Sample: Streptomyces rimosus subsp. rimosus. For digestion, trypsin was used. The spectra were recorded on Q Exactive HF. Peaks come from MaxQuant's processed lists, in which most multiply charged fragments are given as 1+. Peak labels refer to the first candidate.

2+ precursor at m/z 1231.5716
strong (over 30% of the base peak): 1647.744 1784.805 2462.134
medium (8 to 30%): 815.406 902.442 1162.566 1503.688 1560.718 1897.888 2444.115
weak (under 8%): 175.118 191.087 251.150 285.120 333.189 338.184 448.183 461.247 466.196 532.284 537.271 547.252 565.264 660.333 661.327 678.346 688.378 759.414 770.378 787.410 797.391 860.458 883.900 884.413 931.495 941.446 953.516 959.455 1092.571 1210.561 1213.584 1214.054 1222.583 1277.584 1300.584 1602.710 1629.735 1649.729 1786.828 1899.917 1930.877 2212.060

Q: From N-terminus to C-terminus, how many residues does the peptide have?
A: Residue count: 25.

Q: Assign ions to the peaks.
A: 175.12 y1 +R, 333.19 y3 +GT, 461.25 y5 +GA, 532.28 y6 +A, 688.38 y8 +GV, 759.41 y9 +A, 860.46 y10 +T, 931.50 y11 +A, 1162.57 y13 +C[+57.0215]A, 1277.58 y14 +D, 1503.69 y16 +PE, 1560.72 y17 +G, 1647.74 y18 +S, 1784.81 y19 +H, 1897.89 y20 +L, 2212.06 y23 +NTV, 466.20 b4, 565.26 b5 +V, 678.35 b6 +L, 815.41 b7 +H, 902.44 b8 +S, 959.46 b9 +G, 1300.58 b12 +PED, 1602.71 b15 +C[+57.0215]AA, 1930.88 b19, 1629.74 y18-H2O, 883.90 y19-H2O++, 448.18 b4-H2O, 547.25 b5-H2O, 660.33 b6-H2O, 661.33 b6-NH3, 797.39 b7-H2O, 941.45 b9-H2O, 537.27 a5, 787.41 a7, 1222.58 precursor-H2O++, 2462.13 precursor, 251.15 LH internal, 338.18 LHS internal

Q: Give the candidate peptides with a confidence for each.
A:
1. YSNTVLHSGPEDC[+57.0215]AATAGVAGAGTR [99%]

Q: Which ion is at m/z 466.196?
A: m/z 466.196 is labelled b4, which refers to the first 4 residues (YSNT), charge 1+.

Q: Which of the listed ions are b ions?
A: b4, b5, b6, b7, b8, b9, b12, b15 and b19.

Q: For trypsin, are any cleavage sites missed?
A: There are none.